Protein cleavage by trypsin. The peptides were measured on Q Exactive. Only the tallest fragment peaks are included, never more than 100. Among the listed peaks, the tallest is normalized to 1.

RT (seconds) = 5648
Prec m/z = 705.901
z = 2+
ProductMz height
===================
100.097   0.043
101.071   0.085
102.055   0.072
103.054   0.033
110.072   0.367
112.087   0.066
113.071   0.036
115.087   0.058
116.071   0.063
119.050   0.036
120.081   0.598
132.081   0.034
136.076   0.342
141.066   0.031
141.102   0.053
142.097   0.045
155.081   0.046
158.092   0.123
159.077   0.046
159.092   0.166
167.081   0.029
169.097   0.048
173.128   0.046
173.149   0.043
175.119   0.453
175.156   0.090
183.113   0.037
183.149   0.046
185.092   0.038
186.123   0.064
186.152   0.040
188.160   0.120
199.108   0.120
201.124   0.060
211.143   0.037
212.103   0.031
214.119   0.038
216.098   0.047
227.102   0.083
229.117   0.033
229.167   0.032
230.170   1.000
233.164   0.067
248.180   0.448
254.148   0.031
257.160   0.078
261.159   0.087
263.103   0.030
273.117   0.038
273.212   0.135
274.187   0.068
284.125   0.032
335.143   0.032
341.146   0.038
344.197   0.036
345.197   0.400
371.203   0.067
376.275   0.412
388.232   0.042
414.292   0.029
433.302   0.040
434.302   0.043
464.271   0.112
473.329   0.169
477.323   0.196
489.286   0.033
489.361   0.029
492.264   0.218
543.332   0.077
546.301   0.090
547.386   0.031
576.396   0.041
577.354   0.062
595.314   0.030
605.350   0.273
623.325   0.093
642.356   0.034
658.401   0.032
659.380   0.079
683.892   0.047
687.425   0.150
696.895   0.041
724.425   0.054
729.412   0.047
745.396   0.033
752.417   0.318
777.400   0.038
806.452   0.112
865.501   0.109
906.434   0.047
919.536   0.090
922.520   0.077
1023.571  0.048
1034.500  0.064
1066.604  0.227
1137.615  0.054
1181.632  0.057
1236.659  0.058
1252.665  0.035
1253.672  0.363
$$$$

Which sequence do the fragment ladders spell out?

A precursor at m/z 705.901 with charge 2+ means a neutral mass of 1409.787 Da.

y fragments, read from the C-terminus, starting with one water and one proton (19.018):
y1 175.119: +156.101 = R
y2 274.187: +99.068 = V
y3 388.232: +114.045 = N
y5 546.301: +158.069 = a gap that may be A + S, or G + T (this step gives no order)
y6 659.380: +113.079 = L/I
y7 806.452: +147.072 = F
y8 919.536: +113.084 = L/I
y9 1066.604: +147.068 = F
From the last y ion up to MH+: 344.19 = D with the terminal +229.16

b ladder, starting at 1.007 for a proton, read from the N-terminus:
b1 345.197: +344.190 = D with the terminal +229.16
b2 492.264: +147.067 = F
b3 605.350: +113.086 = L/I
b4 752.417: +147.067 = F
b5 865.501: +113.084 = L/I
b6 922.520: +57.019 = G
b7 1023.571: +101.051 = T
b8 1137.615: +114.044 = N
Between the last b ion and the whole peptide (MH+ - H2O): 255.17 = a gap that may be R + V (this step gives no order)

The peptide that matches is [TMT6plex]-DFLFLGTNVR, with a calculated mass of 1409.787 Da. Telling L from I takes more than these masses.

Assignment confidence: high
Ion assignments:
112.087 → immonium R-NH3
120.081 → immonium F
158.092 → y1-NH3+
175.119 → y1+
230.170 → whole tag
257.160 → y2-NH3+
273.117 → internal-GTN
274.187 → y2+
345.197 → b1+
371.203 → y3-NH3+
388.232 → y3+
464.271 → a2+
492.264 → b2+
546.301 → y5+
577.354 → a3+
605.350 → b3+
642.356 → y6-NH3+
659.380 → y6+
696.895 → precursor-H2O++
724.425 → a4+
752.417 → b4+
806.452 → y7+
865.501 → b5+
919.536 → y8+
922.520 → b6+
1023.571 → b7+
1066.604 → y9+
1137.615 → b8+